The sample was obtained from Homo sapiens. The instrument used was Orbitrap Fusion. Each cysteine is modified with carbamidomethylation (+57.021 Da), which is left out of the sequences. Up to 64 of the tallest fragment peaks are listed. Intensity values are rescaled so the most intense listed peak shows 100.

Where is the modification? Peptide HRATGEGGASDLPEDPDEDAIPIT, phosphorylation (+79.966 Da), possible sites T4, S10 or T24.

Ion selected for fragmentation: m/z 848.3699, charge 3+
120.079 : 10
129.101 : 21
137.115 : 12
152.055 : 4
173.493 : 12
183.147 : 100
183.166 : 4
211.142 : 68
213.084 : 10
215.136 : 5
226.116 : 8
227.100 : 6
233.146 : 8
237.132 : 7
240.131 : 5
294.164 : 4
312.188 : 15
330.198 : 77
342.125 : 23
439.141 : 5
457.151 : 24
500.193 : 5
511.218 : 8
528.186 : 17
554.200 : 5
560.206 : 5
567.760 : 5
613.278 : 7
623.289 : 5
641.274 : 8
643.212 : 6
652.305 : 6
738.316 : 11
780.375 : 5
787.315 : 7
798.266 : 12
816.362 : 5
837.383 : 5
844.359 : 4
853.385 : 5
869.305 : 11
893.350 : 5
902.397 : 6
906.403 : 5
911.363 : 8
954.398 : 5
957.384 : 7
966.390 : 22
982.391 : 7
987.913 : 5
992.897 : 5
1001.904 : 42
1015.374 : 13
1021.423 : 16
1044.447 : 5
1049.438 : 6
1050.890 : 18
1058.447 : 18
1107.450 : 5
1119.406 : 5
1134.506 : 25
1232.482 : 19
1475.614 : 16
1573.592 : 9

The modification lies on S10, hence HRATGEGGAS(+79.97)DLPEDPDEDAIPIT. It is S10, and not T4, that fits b6+ at 652.305 and b9+ at 837.383. y3+ at 330.198, b20++ at 1050.890 and b12+ at 1232.482 will fit S10 but will not fit T24.

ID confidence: 0.99
Matched peaks: internal-LP-CO at 183.147, internal-LP at 211.142, internal-DP at 213.084, y2-H2O+ at 215.136, internal-PE at 227.100, y2+ at 233.146, b2+ at 294.164, y3-H2O+ at 312.188, y3+ at 330.198, internal-PED at 342.125, internal-EDPD at 457.151, b11-H3PO4++ at 511.218, internal-PDEDA at 528.186, internal-PEDPD at 554.200, b11++ at 560.206, b12-H3PO4++ at 567.760, internal-PDEDAI at 641.274, b6+ at 652.305, b15-H3PO4++ at 738.316, b15++ at 787.315, b9+ at 837.383, b17-H3PO4++ at 844.359, b17++ at 893.350, b10-H3PO4+ at 906.403, b19-H3PO4++ at 966.390, b20-H3PO4++ at 1001.904, b19++ at 1015.374, b11-H3PO4+ at 1021.423, b20++ at 1050.890, b21-H3PO4++ at 1058.447, b21++ at 1107.450, b11+ at 1119.406, b12-H3PO4+ at 1134.506, b12+ at 1232.482, b15-H3PO4+ at 1475.614, b15+ at 1573.592